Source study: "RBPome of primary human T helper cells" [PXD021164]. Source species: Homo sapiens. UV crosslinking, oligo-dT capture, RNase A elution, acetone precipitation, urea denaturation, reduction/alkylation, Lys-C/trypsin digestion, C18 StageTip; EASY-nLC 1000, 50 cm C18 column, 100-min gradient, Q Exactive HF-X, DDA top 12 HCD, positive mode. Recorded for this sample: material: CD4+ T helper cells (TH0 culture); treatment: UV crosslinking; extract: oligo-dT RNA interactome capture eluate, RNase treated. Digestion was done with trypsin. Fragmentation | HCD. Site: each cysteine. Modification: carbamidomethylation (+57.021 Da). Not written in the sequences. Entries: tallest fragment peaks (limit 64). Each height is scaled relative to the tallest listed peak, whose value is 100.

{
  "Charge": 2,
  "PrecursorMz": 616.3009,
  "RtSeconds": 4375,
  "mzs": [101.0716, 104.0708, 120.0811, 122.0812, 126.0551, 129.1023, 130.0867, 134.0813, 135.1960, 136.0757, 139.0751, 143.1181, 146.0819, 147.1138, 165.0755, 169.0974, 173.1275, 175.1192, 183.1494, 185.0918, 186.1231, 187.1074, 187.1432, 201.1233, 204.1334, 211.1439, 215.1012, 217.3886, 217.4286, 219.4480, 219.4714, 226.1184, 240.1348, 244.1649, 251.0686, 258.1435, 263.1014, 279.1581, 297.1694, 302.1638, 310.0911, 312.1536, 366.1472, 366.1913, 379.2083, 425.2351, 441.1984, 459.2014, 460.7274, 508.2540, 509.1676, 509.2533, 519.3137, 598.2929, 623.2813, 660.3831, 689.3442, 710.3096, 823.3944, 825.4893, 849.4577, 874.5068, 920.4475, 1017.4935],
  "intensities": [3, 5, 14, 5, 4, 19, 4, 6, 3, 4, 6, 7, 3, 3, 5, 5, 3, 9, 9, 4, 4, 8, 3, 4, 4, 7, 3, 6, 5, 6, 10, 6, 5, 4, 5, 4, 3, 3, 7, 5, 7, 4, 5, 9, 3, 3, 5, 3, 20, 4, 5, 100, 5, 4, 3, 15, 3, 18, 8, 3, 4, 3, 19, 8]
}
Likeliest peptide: VDPPISDEFGR, probability 99%
Measured neutral mass: 1230.587 Da
Fragment matches: 120.0811 = imm F, 173.1275 = int(IS-CO), 175.1192 = y1+, 183.1494 = int(PI-CO), 187.1074 = a2+, 201.1233 = int(IS), 211.1439 = int(PI), 215.1012 = b2+, 312.1536 = b3+, 379.2083 = y3+, 460.7274 = y8++, 508.2540 = y4+, 509.2533 = y9++, 623.2813 = y5+, 710.3096 = y6+, 823.3944 = y7+, 920.4475 = y8+, 1017.4935 = y9+